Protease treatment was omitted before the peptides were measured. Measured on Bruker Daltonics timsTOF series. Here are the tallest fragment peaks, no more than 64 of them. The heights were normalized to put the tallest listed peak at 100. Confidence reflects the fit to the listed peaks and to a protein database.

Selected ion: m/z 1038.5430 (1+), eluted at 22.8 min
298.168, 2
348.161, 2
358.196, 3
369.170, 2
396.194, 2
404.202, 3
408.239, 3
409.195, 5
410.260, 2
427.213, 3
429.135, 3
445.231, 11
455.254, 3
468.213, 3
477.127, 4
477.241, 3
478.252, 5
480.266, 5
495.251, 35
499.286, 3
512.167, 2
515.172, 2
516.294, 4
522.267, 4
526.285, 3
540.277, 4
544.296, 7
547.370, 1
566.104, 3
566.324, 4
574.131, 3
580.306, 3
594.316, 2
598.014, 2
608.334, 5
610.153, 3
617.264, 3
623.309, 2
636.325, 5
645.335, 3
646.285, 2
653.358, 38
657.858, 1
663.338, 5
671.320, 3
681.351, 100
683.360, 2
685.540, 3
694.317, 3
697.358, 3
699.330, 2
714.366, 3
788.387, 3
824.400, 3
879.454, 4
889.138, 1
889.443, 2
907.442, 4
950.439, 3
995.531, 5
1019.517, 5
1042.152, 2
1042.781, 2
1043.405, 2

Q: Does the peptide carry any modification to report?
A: The answer is no.

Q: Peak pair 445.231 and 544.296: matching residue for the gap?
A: A gap of 99.065 fits valine (V), residue mass 99.068.

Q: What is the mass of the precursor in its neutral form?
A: Taking the proton mass 1.00728 off the m/z and then multiplying by 1 gives 1037.536 Da.

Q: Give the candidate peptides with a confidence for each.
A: LTTEVHPEL
Match confidence: 0.99
Next best: nothing close

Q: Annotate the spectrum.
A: y3 at 358.196 | y4 at 495.251 | y5 at 594.316 | y7 at 824.400 | b4 at 445.231 | b5 at 544.296 | b6 at 681.351 | b8 at 907.442 | y4-H2O at 477.241 | b4-H2O at 427.213 | b5-H2O at 526.285 | b6-H2O at 663.338 | b8-H2O at 889.443 | a5 at 516.294 | a6 at 653.358 | a8 at 879.454

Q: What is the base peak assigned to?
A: At m/z 681.351 the ion is b6, which denotes the first 6 residues (LTTEVH), charge 1+.

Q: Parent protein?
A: Endoplasmic reticulum-Golgi intermediate compartment protein 3 (ERGIC3, Q9Y282), residues 50 to 58.

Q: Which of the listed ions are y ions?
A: y3, y4, y5 and y7.

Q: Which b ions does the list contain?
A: b4, b5, b6 and b8.